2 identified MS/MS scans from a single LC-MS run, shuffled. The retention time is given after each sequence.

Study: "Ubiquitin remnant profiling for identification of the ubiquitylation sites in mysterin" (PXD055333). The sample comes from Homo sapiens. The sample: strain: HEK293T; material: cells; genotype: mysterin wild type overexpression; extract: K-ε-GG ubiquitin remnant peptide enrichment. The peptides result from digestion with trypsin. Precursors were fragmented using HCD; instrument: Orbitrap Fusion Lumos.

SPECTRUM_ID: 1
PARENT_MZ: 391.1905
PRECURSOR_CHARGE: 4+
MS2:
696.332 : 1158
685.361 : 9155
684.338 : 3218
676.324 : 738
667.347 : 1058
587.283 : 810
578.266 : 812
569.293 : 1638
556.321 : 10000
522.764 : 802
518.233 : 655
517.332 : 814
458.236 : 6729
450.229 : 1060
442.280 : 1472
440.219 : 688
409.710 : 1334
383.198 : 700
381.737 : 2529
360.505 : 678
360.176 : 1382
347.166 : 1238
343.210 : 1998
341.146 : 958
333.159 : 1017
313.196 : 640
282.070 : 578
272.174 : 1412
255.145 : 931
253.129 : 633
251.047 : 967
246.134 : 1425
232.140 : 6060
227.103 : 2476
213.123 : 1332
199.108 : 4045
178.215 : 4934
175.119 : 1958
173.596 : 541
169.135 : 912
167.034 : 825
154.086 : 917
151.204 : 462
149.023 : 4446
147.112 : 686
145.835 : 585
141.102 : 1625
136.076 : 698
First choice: M[+15.9949]K[+114.0429]QEPVRTDDGR (confidence 99%)
Labelled peaks: y1 = 175.119, y2 = 232.140, y3 = 347.166, y6^2 = 360.176, y7^2 = 409.710, y8^2 = 458.236, b3 = 518.233, y9^2 = 522.764, y10-NH3^2 = 578.266
RT (min): 31.7

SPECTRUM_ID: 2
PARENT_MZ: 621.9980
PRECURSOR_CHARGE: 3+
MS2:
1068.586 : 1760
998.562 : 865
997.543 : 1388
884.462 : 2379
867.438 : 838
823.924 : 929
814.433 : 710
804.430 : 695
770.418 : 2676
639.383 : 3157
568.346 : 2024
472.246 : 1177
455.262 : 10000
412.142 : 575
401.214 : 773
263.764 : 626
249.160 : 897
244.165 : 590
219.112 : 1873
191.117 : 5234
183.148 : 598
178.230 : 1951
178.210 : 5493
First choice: AFFTSK[+114.0429]ALNMAIPGGPK (confidence 99%)
Labelled peaks: a2 = 191.117, b2 = 219.112, y2 = 244.165, int. SK[+114.0429]A = 401.214, y5 = 455.262, y6 = 568.346, y7 = 639.383, y8 = 770.418, y15-H2O^2 = 814.433, b7 = 867.438, y9 = 884.462, y10 = 997.543, y11 = 1068.586
RT (min): 76.6